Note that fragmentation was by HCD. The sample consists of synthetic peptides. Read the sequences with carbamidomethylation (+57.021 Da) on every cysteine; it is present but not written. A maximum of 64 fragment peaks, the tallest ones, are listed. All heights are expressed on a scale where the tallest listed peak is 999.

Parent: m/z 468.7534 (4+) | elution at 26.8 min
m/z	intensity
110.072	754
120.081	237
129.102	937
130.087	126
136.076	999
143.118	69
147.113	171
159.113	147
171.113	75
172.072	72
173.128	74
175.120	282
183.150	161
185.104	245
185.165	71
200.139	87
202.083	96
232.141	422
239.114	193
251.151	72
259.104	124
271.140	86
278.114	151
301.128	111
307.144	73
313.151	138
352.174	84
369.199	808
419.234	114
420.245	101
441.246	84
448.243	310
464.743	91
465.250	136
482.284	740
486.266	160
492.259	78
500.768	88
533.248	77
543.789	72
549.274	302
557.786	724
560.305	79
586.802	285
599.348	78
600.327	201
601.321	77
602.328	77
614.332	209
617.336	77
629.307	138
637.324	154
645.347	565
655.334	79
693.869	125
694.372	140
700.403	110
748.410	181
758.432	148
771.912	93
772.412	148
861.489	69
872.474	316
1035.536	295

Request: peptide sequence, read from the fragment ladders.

Since the precursor at m/z 468.7534 has charge 4+, its neutral mass is 1870.984 Da.

Stepping through the y ions from the C-terminus, beginning from water plus a proton (19.018):
y1 175.120: +156.102 = R
y2 232.141: +57.021 = G
y3 369.199: +137.058 = H
y4 482.284: +113.085 = L/I
y5 645.347: +163.063 = Y
y6 758.432: +113.085 = L/I
y7 872.474: +114.042 = N
y8 1035.536: +163.062 = Y
Last y ion to MH+: 836.46 = an open gap

Series: b; read from: N-terminus; start: a proton (1.007):
b? 486.266: +485.259 = an open gap
b? 599.348: +113.082 = L/I
b? 700.403: +101.055 = T

The complement of y 1035.536 lies 137.06 from b 700.403: H

Result: <485.259>LTHYNLYLHGR, incomplete where a mass is shown. L is written for L/I.

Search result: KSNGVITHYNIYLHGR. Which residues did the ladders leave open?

The gap of 485.259 is KSNGV, calculated 485.260.
The peptide's calculated mass is 1870.980 Da.

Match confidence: 0.99
Peak assignments:
136.076: immonium Y
369.199: y3
110.072: immonium H
482.284: y4
557.786: b10^2+
645.347: y5
232.141: y2
872.474: y7
549.274: b10-17^2+
1035.536: y8
586.802: y9^2+
175.120: y1
185.104: y3^2+
614.332: b11^2+
239.114: int. TH
486.266: b5
637.324: y10^2+
278.114: int. YN
758.432: y6
772.412: y13^2+ isotope
694.372: y11^2+ isotope
313.151: b3-17
693.869: y11^2+
259.104: int. SNG
419.234: b8^2+
301.128: int. HY
700.403: b7
202.083: int. SN
771.912: y13^2+
500.768: b9^2+
271.140: int. NGV
352.174: y3-17
599.348: b6
172.072: int. NG
251.151: int. LH